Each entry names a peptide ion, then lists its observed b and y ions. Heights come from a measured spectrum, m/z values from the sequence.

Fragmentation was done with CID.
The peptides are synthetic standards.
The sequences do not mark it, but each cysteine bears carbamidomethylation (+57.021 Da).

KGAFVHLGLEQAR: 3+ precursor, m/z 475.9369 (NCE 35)
* 246.156	204 <y2>
* 308.674	204 <y5²⁺>
* 320.682	2856 <b6²⁺>
* 374.215	714 <y3>
* 377.224	1837 <b7²⁺>
* 393.727	2245 <y7²⁺>
* 405.735	1021 <b8²⁺>
* 462.277	1735 <b9²⁺>
* 503.298	2347 <b5>
* 511.791	510 <y9²⁺>
* 526.798	1224 <b10²⁺>
* 585.325	408 <y10²⁺>
* 590.827	510 <b11²⁺>
* 616.341	919 <y5>
* 620.844	714 <y11²⁺>
* 626.346	306 <b12²⁺>
* 640.357	2654 <b6>
* 649.354	10000 <y12²⁺>
* 673.363	5410 <y6>
* 786.447	1837 <y7>
* 923.546	306 <b9>

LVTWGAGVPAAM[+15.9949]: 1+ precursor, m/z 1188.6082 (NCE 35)
* 405.180	7075 <y4>
* 504.249	244 <y5>
* 561.270	488 <y6>
* 628.345	244 <b6>
* 632.307	610 <y7>
* 685.367	975 <b7>
* 689.329	1830 <y8>
* 784.435	10000 <b8>
* 875.408	1464 <y9>
* 881.488	244 <b9>
* 952.525	1708 <b10>
* 976.456	2195 <y10>
* 1023.562	4268 <b11>

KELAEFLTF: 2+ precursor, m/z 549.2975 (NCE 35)
* 166.086	2307 <y1>
* 258.145	128 <b2>
* 267.134	5898 <y2>
* 371.229	897 <b3>
* 380.218	1154 <y3>
* 416.234	513 <b7²⁺>
* 442.266	1538 <b4>
* 466.758	5386 <b8²⁺>
* 527.286	6538 <y4>
* 571.309	7949 <b5>
* 656.329	1154 <y5>
* 718.377	2563 <b6>
* 727.366	769 <y6>
* 831.461	8848 <b7>
* 840.450	256 <y7>
* 932.509	10000 <b8>

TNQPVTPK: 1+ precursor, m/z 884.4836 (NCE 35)
* 344.156	1400 <b3>
* 345.213	1899 <y3>
* 441.209	300 <b4>
* 540.278	900 <b5>
* 541.334	10000 <y5>
* 641.325	6099 <b6>
* 669.393	900 <y6>
* 738.378	100 <b7>
* 783.436	300 <y7>

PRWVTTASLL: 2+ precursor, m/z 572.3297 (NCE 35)
* 245.186	1600 <y2>
* 254.161	700 <b2>
* 332.218	700 <y3>
* 371.206	100 <b6²⁺>
* 403.255	400 <y4>
* 406.724	400 <b7²⁺>
* 440.240	600 <b3>
* 450.240	2700 <b8²⁺>
* 504.303	600 <y5>
* 506.782	10000 <b9²⁺>
* 539.309	1801 <b4>
* 605.350	800 <y6>
* 640.357	1300 <b5>
* 704.419	100 <y7>
* 741.404	1100 <b6>
* 812.441	2600 <b7>
* 890.498	200 <y8>
* 899.473	4399 <b8>
* 1012.557	1700 <b9>

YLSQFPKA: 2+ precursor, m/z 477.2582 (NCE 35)
* 218.150	200 <y2>
* 277.155	2900 <b2>
* 315.203	900 <y3>
* 364.187	300 <b3>
* 432.734	400 <b7²⁺>
* 462.271	700 <y4>
* 492.245	200 <b4>
* 590.330	400 <y5>
* 639.314	400 <b5>
* 677.362	10000 <y6>
* 736.366	200 <b6>
* 790.446	500 <y7>

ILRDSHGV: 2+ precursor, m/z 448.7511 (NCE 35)
* 175.108	600 <y2>
* 227.175	200 <b2>
* 312.167	400 <y3>
* 335.667	100 <y6²⁺>
* 361.701	5601 <b6²⁺>
* 383.277	400 <b3>
* 390.212	8501 <b7²⁺>
* 392.209	700 <y7²⁺>
* 399.199	10000 <y4>
* 498.303	3601 <b4>
* 514.226	300 <y5>
* 585.336	600 <b5>
* 670.327	900 <y6>
* 722.394	2100 <b6>
* 779.416	300 <b7>
* 783.411	300 <y7>

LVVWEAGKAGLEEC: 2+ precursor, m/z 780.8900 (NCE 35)
* 308.091	1400 <y2>
* 312.228	900 <b3>
* 437.134	1700 <y3>
* 498.307	1500 <b4>
* 550.218	1300 <y4>
* 562.827	100 <b11²⁺>
* 607.239	3601 <y5>
* 625.280	3701 <y11²⁺>
* 627.350	4099 <b5>
* 674.814	6001 <y12²⁺>
* 678.276	7100 <y6>
* 691.869	1801 <b13²⁺>
* 698.387	4900 <b6>
* 724.348	200 <y13²⁺>
* 755.409	2400 <b7>
* 806.371	2700 <y7>
* 863.393	9302 <y8>
* 883.504	5000 <b8>
* 934.430	10000 <y9>
* 954.541	5200 <b9>
* 1011.562	2400 <b10>
* 1063.472	5298 <y10>
* 1124.646	7202 <b11>
* 1249.552	3701 <y11>
* 1253.689	5200 <b12>
* 1348.620	1700 <y12>
* 1382.731	3601 <b13>

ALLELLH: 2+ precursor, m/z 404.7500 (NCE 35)
* 156.077	200 <y1>
* 185.128	3601 <b2>
* 269.161	300 <y2>
* 298.213	1000 <b3>
* 312.689	1600 <y5²⁺>
* 369.231	400 <y6²⁺>
* 382.245	700 <y3>
* 427.255	300 <b4>
* 511.287	2500 <y4>
* 540.339	300 <b5>
* 624.372	10000 <y5>
* 653.423	100 <b6>

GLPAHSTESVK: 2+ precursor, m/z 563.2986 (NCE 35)
* 333.213	300 <y3>
* 394.201	1500 <y7²⁺>
* 429.719	200 <y8²⁺>
* 476.262	300 <b5>
* 478.246	10000 <y9²⁺>
* 650.336	1000 <y6>
* 787.394	1200 <y7>
* 793.384	300 <b8>
* 858.432	400 <y8>
* 955.484	1100 <y9>
* 979.484	200 <b10>

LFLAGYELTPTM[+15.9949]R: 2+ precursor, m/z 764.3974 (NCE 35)
* 261.160	600 <b2>
* 374.244	700 <b3>
* 445.281	500 <b4>
* 502.302	500 <b5>
* 520.255	10000 <y4>
* 577.779	200 <y10²⁺>
* 621.302	6401 <y5>
* 634.321	1100 <y11²⁺>
* 665.366	1400 <b6>
* 707.855	100 <y12²⁺>
* 734.387	3000 <y6>
* 794.408	1600 <b7>
* 863.429	3201 <y7>
* 907.492	3201 <b8>
* 1008.540	4600 <b9>
* 1026.492	1500 <y8>
* 1083.514	3201 <y9>
* 1154.551	1700 <y10>
* 1267.635	400 <y11>
* 1353.676	100 <b12>